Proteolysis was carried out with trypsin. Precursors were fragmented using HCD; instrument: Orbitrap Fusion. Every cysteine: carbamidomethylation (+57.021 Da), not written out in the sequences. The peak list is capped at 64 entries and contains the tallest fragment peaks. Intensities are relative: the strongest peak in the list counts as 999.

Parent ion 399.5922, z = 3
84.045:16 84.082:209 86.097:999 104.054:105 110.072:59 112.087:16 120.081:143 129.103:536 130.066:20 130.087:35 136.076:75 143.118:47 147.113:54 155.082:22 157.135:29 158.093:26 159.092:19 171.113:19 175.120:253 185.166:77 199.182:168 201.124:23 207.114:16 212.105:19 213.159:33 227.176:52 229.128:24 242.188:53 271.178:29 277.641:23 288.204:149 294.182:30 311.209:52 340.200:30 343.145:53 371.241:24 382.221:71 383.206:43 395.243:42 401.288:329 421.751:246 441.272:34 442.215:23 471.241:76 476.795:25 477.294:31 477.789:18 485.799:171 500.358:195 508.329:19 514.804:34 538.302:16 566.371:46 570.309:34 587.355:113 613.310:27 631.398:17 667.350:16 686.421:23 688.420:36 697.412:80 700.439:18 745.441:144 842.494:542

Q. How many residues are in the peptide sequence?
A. 11 amino acid residues.

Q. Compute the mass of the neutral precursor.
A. 1195.755 Da, from (m/z − 1.00728) × 3.

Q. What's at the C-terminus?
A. That is arginine (R).

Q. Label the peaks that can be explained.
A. y1 175.120 | y2 288.204 | y3 401.288 | y4 500.358 | y5 631.398 | y6 688.420 | y7 745.441 | y8 842.494 | y8++ 421.751 | y9++ 485.799 | b2 227.176 | b6 566.371 | b7 697.412 | y1-NH3 158.093 | y2-NH3 271.178 | b7-H2O++ 340.200 | a2 199.182 | internal PG 155.082 | internal VL-CO 185.166 | internal PGG 212.105 | internal VL 213.159 | internal LK 242.188 | internal PGGM 343.145 | internal PGGMV 442.215 | immonium K-NH3 84.082 | immonium L/I 86.097 | immonium M 104.054 | immonium R-NH3 112.087

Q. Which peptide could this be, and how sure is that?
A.
- LLKPGGMVLLR: 0.99

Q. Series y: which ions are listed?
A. y1, y2, y3, y4, y5, y6, y7, y8 and y9.